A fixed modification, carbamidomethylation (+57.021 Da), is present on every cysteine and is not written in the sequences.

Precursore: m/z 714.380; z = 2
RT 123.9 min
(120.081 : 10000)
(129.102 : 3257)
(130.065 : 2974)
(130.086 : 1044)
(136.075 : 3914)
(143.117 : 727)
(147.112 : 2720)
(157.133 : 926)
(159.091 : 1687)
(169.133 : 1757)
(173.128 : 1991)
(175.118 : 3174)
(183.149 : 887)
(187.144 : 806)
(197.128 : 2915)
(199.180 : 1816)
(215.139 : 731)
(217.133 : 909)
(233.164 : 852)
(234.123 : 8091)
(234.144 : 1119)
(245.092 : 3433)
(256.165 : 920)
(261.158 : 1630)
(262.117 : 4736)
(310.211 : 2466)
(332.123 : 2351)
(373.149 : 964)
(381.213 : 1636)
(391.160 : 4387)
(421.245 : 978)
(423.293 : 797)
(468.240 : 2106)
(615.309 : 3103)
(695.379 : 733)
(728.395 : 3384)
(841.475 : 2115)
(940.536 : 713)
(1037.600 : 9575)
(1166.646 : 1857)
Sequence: NFQ[+0.9840]PVIIFSFSK (confidence 99%)
Modified residues: deamidation on Q3
Theoretical neutral mass: 1426.7497 Da
Bonds covered: 10 of 11
Protein match: Exosome RNA helicase MTR4 (MTREX, P42285)
Location: 385-396
Species: Homo sapiens
Neutral mass: 1426.745 Da
Order not shown by the fragments: N1-F2
Explained peaks: 120.081 [imm. F], 1037.600 [y9], 234.123 [a2], 262.117 [b2], 391.160 [b3], 245.092 [b2-NH3], 728.395 [y6], 129.102 [y1-H2O], 615.309 [y5], 197.128 [int(PV)], 147.112 [y1], 310.211 [int(PVI)], 841.475 [y7], 468.240 [y4], 1166.646 [y10], 169.133 [int(PV-CO)], 381.213 [y3], 261.158 [int(IF)], 234.144 [y2], 130.086 [y1-NH3], 421.245 [y7^2], 373.149 [b3-H2O], 233.164 [int(IF-CO)], 423.293 [int(PVII)], 940.536 [y8]

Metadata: This one is from Homo sapiens. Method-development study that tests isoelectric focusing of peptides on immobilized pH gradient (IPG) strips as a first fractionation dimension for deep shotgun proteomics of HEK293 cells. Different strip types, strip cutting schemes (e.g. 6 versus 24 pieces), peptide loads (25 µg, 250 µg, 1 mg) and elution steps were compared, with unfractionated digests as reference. Conditions of this sample: run type: fraction series; strain: HEK293; material: cells; dose: 1 mg peptide; fraction: 06. Digestion: trypsin. MS2 fragmentation method: HCD.